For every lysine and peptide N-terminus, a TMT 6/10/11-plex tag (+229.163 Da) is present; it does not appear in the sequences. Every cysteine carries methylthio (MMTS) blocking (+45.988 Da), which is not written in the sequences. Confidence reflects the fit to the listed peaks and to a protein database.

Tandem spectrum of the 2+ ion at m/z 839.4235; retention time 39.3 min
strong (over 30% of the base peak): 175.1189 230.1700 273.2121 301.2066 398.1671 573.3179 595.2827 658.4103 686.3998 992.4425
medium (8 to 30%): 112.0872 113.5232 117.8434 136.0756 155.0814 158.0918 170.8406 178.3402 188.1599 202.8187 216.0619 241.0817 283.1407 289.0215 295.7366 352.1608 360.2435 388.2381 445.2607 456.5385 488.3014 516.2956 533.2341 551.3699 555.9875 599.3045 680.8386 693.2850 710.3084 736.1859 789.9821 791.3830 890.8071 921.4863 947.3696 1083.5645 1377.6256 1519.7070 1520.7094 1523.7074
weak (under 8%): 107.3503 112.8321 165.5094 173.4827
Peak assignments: 112.09 is imm R-NH3, 136.08 is imm Y, 155.08 is internal-PG, 158.09 is y1-NH3, 175.12 is y1, 230.17 is intact tag, 273.21 is a1, 283.14 is internal-PGGA, 301.21 is b1, 360.24 is a2, 388.24 is b2, 398.17 is internal-PGGAD, 445.26 is b3, 488.30 is a4, 516.30 is b4, 573.32 is b5, 595.28 is y4, 658.41 is a6, 686.40 is b6, 693.29 is y5-NH3, 710.31 is y5, 992.44 is y9, 1083.56 is b11, 1377.63 is y14
Interpretation: ASGAGLPGGADYQER (0.99)
PTMs: only the fixed ones | Precursor mass error: +0.2 ppm | Intensity explained: 73% | Bonds covered: 9 of 14 | Protein's organism: Oryctolagus cuniculus | Neutral mass: 1676.832 Da | Residues the ladder does not order: P7-A10, Y12-E14

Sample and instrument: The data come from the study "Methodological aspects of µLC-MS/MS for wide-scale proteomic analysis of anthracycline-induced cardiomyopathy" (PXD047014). organism=Oryctolagus cuniculus. Experimental condition: strain: New Zealand White; material: left ventricular myocardium; tmt channels: daunorubicin-treated and saline control, 3 animals each. Digest: trypsin. For these measurements the instrument was Q Exactive and fragmentation was done by HCD.